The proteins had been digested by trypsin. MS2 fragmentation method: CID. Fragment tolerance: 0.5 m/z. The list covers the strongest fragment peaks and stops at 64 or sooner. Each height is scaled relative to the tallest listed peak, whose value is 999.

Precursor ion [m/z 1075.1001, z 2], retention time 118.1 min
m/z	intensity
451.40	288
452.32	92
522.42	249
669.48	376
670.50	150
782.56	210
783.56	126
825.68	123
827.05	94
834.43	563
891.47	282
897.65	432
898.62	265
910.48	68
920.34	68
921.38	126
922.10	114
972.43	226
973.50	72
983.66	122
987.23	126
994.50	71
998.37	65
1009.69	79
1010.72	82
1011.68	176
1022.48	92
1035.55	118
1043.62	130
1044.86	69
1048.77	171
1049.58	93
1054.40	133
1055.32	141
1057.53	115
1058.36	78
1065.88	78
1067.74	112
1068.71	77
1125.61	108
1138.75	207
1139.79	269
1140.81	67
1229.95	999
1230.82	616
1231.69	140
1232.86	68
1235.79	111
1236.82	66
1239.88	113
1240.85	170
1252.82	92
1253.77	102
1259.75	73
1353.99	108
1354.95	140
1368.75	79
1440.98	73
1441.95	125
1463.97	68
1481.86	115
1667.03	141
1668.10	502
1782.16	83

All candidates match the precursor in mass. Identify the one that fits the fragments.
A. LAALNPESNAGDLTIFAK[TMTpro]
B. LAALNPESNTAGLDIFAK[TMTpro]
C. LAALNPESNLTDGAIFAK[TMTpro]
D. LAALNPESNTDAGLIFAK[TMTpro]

Answer: B

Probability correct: 99%
Fragment annotation: [(834.43, "y13^2+"), (897.65, "y5"), (669.48, "y3"), (451.40, "y1"), (1139.79, "b12"), (898.62, "y5 M+1"), (522.42, "y2"), (782.56, "y4"), (1138.75, "y8"), (1011.68, "b10"), (670.50, "y3 M+1"), (1667.03, "y13"), (783.56, "y4 M+1"), (1239.88, "y9"), (1067.74, "y7"), (1235.79, "b13-NH3"), (1353.99, "y10"), (452.32, "y1 M+1"), (1252.82, "b13"), (1010.72, "y6"), (1009.69, "y17-H2O^2+"), (1068.71, "y7 M+1"), (1440.98, "y11"), (994.50, "b10-NH3"), (910.48, "b9"), (1463.97, "b15-NH3"), (1140.81, "b12 M+1"), (1236.82, "b13-NH3 M+1")]